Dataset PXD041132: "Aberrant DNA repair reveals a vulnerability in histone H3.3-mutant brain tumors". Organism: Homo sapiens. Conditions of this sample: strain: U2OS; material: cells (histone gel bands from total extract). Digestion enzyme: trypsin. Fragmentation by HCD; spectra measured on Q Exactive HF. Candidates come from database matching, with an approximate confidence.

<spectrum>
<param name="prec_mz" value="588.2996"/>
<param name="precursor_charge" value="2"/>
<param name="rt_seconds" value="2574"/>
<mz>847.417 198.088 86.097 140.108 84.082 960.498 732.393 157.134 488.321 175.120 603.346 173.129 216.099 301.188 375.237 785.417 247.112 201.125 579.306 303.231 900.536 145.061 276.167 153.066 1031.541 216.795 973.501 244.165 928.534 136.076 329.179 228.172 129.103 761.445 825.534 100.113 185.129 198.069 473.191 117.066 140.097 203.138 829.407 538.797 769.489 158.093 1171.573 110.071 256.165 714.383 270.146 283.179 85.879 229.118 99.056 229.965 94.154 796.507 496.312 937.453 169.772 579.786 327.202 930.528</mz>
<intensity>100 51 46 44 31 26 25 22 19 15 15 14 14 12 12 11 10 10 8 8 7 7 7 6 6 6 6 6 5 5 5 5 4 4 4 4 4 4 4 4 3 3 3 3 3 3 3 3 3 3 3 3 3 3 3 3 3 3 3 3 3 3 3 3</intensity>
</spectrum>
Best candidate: GSAIDEDIVTR
ID confidence: 0.99
Modified residues: none
Molecular formula: C48H82N14O20
Calculated monoisotopic mass: 1174.5830 Da
Explained intensity: 65%
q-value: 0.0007
From protein: Torsin-1B (TOR1B, O14657)
Observed mass: 1174.585 Da
Order not shown by the fragments: G1-S2
Identified fragments:
ion	m/z
y7	847.42
b3-H2O	198.09
imm. L/I	86.10
y8	960.50
y6	732.39
internal-AI-CO	157.13
y4	488.32
y1	175.12
y5	603.35
internal-VT-CO	173.13
b3	216.10
a4	301.19
y3	375.24
internal-VT	201.13
b2	145.06
y2	276.17
y9	1031.54
b4	329.18
internal-AI	185.13
internal-IDED	473.19
a2	117.07
y7-H2O	829.41
y1-NH3	158.09
y6-H2O	714.38
internal-ID	229.12
prec-NH3^2	579.79